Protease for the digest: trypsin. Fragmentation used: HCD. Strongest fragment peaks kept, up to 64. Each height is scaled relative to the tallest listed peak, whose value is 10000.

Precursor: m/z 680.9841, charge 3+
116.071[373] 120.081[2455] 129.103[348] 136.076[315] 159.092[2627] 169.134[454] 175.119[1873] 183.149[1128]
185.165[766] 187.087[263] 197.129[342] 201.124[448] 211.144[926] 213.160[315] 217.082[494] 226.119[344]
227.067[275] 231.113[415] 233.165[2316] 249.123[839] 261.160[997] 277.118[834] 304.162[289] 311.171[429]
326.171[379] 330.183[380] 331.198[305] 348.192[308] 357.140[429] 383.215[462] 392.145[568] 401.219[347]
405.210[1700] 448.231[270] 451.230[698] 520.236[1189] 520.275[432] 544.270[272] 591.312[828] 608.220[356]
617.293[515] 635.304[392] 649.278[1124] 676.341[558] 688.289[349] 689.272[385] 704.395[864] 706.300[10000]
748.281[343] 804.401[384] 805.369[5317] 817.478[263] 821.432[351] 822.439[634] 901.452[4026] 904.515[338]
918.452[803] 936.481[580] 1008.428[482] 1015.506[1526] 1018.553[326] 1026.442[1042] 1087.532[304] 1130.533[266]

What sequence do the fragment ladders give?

The precursor m/z of 680.9841 at charge 3+ translates to a neutral mass of 2039.930 Da.

y series | from C-terminus | start H2O + H+ (19.018):
y1 175.119: +156.101 = R
y2 304.162: +129.043 = E
y3 405.210: +101.048 = T
y4 520.236: +115.026 = D
y5 649.278: +129.042 = E
y6 706.300: +57.022 = G
y7 805.369: +99.069 = V
y8 918.452: +113.083 = L/I
y9 1015.506: +97.054 = P
y10 1130.533: +115.027 = D
MH+ - last y ion: 910.40 = a gap of unknown composition

b fragments, read from the N-terminus, starting with one proton (1.007):
b2 261.160: +260.153 = a gap (could be F + L/I, in either order)
b3 348.192: +87.032 = S
b ion 635.304: +287.112 = a gap (could be T + W, in either order)
b ion 1026.442: +391.138 = a gap of unknown composition

Given the precursor mass, the b ion at 635.304 and the y ion at 1130.533 break bonds that are 276.11 apart: a gap (could be E + F, in either order)

Reading, N- to C-terminus: [260.153 Da]S[287.112 Da][276.11 Da]DPLVGEDTER (unresolved stretches are given as masses). Read L as L or I.

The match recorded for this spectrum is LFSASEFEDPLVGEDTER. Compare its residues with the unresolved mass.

- LF: calculated 260.152, observed 260.153
- ASE: calculated 287.112, observed 287.112
- FE: calculated 276.111, observed 276.11
Peptide mass: 2039.932 Da (calculated).

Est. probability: 0.99
Interpreted peaks: 175.119 [y1] | 304.162 [y2] | 405.210 [y3] | 520.236 [y4] | 649.278 [y5] | 706.300 [y6] | 805.369 [y7] | 918.452 [y8] | 1015.506 [y9] | 1130.533 [y10] | 261.160 [b2] | 348.192 [b3] | 635.304 [b6] | 1026.442 [b9] | 688.289 [y6-H2O] | 689.272 [y6-NH3] | 330.183 [b3-H2O] | 401.219 [b4-H2O] | 617.293 [b6-H2O] | 1008.428 [b9-H2O] | 233.165 [a2] | 183.149 [PL-CO internal] | 185.165 [LV-CO internal] | 211.144 [PL internal] | 213.160 [LV internal] | 217.082 [SE internal] | 249.123 [EF-CO internal] | 277.118 [EF internal] | 326.171 [DPL internal] | 392.145 [FED internal] | 120.081 [immonium F]